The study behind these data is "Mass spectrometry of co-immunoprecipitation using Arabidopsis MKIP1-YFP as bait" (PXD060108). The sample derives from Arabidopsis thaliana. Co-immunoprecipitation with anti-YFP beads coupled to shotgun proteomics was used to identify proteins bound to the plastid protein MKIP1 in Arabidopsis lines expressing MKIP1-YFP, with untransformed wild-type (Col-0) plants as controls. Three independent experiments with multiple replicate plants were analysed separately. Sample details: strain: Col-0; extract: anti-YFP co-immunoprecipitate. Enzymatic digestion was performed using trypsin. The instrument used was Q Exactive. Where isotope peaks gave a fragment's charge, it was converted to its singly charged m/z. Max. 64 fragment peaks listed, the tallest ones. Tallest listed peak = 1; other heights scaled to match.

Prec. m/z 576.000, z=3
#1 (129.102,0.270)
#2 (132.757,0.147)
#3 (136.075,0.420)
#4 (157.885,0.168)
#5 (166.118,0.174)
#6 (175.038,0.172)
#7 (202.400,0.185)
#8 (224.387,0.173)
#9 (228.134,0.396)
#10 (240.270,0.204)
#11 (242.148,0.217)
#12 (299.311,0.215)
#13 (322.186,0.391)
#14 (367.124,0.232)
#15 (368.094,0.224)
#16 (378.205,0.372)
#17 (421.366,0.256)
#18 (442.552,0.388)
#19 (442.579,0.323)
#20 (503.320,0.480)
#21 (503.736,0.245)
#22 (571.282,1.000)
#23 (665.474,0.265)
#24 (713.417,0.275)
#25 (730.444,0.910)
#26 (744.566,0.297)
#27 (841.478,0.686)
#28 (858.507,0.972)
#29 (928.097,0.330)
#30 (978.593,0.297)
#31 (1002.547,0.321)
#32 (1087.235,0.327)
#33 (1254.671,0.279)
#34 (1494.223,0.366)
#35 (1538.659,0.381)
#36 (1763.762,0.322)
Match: VQSAGQLALQQVGSVIK (confidence 0.90)
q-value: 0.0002
Ion assignments:
571.282: b6
858.507: y8
730.444: y7
841.478: y8-NH3
503.320: y5
228.134: b2
713.417: y7-NH3
129.102: y1-H2O